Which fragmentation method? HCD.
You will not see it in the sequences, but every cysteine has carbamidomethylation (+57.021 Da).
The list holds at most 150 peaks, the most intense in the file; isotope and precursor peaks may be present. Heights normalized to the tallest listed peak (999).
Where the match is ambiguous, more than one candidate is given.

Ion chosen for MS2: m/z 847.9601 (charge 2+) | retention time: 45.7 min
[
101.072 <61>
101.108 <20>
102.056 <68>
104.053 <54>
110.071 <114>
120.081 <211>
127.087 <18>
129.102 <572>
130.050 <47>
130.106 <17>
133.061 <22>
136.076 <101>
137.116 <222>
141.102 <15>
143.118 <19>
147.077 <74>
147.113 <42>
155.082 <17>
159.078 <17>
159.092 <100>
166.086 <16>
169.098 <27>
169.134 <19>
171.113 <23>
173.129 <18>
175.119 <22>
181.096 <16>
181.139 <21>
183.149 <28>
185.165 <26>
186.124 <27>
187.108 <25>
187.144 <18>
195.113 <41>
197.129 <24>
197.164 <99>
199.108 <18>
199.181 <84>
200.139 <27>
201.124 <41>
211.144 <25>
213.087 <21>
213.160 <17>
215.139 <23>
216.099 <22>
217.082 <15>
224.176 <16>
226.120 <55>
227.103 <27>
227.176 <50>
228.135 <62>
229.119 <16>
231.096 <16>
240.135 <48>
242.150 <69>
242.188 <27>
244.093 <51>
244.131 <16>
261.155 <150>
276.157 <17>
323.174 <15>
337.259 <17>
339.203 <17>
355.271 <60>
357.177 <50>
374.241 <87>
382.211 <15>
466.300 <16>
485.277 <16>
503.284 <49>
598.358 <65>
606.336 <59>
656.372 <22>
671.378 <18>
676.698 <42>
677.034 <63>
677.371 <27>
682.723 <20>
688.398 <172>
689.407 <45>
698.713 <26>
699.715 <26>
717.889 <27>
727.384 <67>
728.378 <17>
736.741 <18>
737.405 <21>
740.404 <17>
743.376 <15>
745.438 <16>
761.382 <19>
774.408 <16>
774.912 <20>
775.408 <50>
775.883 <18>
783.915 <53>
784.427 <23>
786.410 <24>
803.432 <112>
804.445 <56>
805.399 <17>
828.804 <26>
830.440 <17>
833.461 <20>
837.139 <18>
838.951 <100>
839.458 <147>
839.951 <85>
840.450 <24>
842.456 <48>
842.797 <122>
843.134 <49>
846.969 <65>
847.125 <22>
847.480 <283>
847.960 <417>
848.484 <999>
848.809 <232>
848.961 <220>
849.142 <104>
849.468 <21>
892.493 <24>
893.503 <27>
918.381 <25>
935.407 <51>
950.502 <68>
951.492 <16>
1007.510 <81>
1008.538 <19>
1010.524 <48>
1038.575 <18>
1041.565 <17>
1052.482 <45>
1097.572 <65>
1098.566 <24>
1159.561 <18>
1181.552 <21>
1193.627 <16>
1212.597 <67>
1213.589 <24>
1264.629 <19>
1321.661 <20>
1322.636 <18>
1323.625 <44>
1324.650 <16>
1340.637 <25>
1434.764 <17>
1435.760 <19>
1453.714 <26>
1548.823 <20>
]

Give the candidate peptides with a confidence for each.
KLLQDFFN[+0.9840]GKELNK
Assignment confidence: high, 99%

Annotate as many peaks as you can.
101.072 (imm Q), 101.108 (a1), 102.056 (imm E), 120.081 (imm F), 129.102 (y1-H2O), 130.106 (y1-H2O 13C), 147.113 (y1), 224.176 (b2-H2O), 242.188 (b2), 244.131 (y2-NH3), 261.155 (y2), 337.259 (b3-H2O), 355.271 (b3), 357.177 (LQD internal), 374.241 (y3), 466.300 (b4-NH3), 485.277 (y4-H2O), 503.284 (y4), 598.358 (b5), 671.378 (y6-NH3), 688.398 (y6), 689.407 (y6 13C), 717.889 (b12²⁺), 727.384 (y12²⁺), 745.438 (b6), 774.912 (b13²⁺), 775.408 (y13-NH3²⁺), 783.915 (y13²⁺), 786.410 (y7-NH3), 803.432 (y7), 838.951 (parent-H2O²⁺), 839.458 (parent-NH3²⁺), 847.960 (parent²⁺), 892.493 (b7), 893.503 (b7 13C), 950.502 (y8), 1007.510 (b8), 1097.572 (y9), 1098.566 (y9 13C), 1212.597 (y10), 1321.661 (b11), 1322.636 (y11-H2O), 1323.625 (y11-NH3), 1340.637 (y11), 1434.764 (b12), 1435.760 (b12 13C), 1453.714 (y12), 1548.823 (b13)

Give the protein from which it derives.
Heat shock-related 70 kDa protein 2 (HSPA2, P54652), residues 351 to 364; it is shared, with other genes numbering 2.

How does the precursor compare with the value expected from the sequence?
The error is +1.0 ppm, given a calculated m/z of 847.9592.